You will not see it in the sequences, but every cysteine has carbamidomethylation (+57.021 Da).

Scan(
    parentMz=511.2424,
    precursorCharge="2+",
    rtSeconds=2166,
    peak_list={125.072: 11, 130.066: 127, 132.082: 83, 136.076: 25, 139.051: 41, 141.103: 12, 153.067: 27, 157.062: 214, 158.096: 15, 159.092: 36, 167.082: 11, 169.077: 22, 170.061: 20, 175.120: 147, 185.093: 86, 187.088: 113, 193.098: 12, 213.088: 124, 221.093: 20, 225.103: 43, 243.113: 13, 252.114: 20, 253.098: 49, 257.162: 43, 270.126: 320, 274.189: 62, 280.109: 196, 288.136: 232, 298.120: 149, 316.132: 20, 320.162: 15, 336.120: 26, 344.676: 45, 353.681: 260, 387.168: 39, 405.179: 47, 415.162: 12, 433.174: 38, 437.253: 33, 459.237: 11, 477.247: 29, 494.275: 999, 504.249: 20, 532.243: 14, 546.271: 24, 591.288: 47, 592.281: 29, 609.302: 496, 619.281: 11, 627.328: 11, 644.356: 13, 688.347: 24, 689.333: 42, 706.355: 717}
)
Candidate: EWPDGYVR
Confidence in the match: 99%
Mods: none | Intensity explained: 71% | Protein match: Chorion-specific transcription factor GCMb (GCM2, O75603) | Residues: 40-47 | Taxon: Homo sapiens | Measured neutral mass: 1020.470 Da | Residues the ladder does not order: E1-W2
Peak labels: 175.12 y1, 274.19 y2, 437.25 y3, 494.28 y4, 609.30 y5, 706.36 y6, 353.68 y6²⁺, 316.13 b2, 257.16 y2-NH3, 477.25 y4-NH3, 591.29 y5-H2O, 592.28 y5-NH3, 688.35 y6-H2O, 689.33 y6-NH3, 344.68 y6-H2O²⁺, 298.12 b2-H2O, 288.14 a2, 185.09 PD-CO internal, 193.10 GY-CO internal, 213.09 PD internal, 221.09 GY internal, 320.16 GYV internal, 336.12 DGY internal, 433.17 PDGY internal, 532.24 PDGYV internal, 136.08 Y immonium, 159.09 W immonium

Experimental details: Sample from Homo sapiens. Digestion was done with trypsin. The fragmentation method was HCD.